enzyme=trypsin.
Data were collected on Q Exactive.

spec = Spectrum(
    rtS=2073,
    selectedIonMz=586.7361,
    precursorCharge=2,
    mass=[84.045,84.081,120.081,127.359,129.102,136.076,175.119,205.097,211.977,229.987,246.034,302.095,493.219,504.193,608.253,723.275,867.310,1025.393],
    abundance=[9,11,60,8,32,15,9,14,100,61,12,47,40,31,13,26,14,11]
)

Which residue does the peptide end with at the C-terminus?
Arginine (R).

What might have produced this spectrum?
#1 FGTGSDDGTC[Carbamidomethyl]R, high

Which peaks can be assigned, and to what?
imm(F): 120.081
y1: 175.119
b2: 205.097
y4: 493.219
y10-H2O 2+: 504.193
y5: 608.253
y6: 723.275
y10: 1025.393

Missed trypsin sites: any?
Count: 0.